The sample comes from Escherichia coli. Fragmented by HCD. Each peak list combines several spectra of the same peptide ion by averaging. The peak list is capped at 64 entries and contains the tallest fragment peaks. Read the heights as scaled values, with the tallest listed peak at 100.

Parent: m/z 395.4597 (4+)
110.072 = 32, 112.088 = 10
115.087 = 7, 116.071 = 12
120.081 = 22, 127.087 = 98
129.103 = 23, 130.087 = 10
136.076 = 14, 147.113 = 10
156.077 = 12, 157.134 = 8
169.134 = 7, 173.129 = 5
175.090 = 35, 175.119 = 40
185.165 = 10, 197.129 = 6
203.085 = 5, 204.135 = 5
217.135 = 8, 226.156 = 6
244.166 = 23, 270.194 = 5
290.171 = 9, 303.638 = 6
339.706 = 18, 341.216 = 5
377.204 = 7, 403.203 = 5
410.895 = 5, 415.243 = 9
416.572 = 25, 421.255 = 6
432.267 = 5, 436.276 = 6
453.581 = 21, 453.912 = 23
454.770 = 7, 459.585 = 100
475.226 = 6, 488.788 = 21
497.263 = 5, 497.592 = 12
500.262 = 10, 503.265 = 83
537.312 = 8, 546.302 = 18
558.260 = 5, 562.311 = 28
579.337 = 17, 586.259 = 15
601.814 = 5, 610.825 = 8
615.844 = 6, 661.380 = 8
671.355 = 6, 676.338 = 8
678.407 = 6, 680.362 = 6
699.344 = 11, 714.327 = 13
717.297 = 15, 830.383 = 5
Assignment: AMERDGQLVFTRR
Posterior probability: 0.99
PTMs: none; Chemical formula: C66H111N23O20S; Calculated monoisotopic mass: 1577.8096 Da; Explained intensity: 48%; Cleavages seen: 9 of 12; Protein match: Ribonuclease R (rnr, P21499); Protein positions: 61-73; Organism: Escherichia coli; Order not fixed by the main ion series: G6-L8, T11-R12
What each peak is:
110.072 = 32 = ?, 112.088 = 10 = imm R-NH3
115.087 = 7 = ?, 116.071 = 12 = ?
120.081 = 22 = imm F, 127.087 = 98 = ?
129.103 = 23 = ?, 130.087 = 10 = ?
136.076 = 14 = ?, 147.113 = 10 = ?
156.077 = 12 = ?, 157.134 = 8 = ?
169.134 = 7 = ?, 173.129 = 5 = ?
175.090 = 35 = a2, 175.119 = 40 = y1
185.165 = 10 = ?, 197.129 = 6 = ?
203.085 = 5 = b2, 204.135 = 5 = ?
217.135 = 8 = ?, 226.156 = 6 = ?
244.166 = 23 = ?, 270.194 = 5 = ?
290.171 = 9 = y4 2+, 303.638 = 6 = ?
339.706 = 18 = y5 2+, 341.216 = 5 = internal QLV
377.204 = 7 = ?, 403.203 = 5 = ?
410.895 = 5 = ?, 415.243 = 9 = y3-NH3
416.572 = 25 = y10 3+, 421.255 = 6 = ?
432.267 = 5 = y3, 436.276 = 6 = ?
453.581 = 21 = ?, 453.912 = 23 = ?
454.770 = 7 = ?, 459.585 = 100 = y11 3+
475.226 = 6 = ?, 488.788 = 21 = y8 2+
497.263 = 5 = ?, 497.592 = 12 = ?
500.262 = 10 = ?, 503.265 = 83 = y12 3+
537.312 = 8 = ?, 546.302 = 18 = y9 2+
558.260 = 5 = ?, 562.311 = 28 = y4-NH3
579.337 = 17 = y4, 586.259 = 15 = ?
601.814 = 5 = ?, 610.825 = 8 = ?
615.844 = 6 = y10-NH3 2+, 661.380 = 8 = y5-NH3
671.355 = 6 = ?, 676.338 = 8 = ?
678.407 = 6 = y5, 680.362 = 6 = y11-NH3 2+
699.344 = 11 = ?, 714.327 = 13 = ?
717.297 = 15 = ?, 830.383 = 5 = ?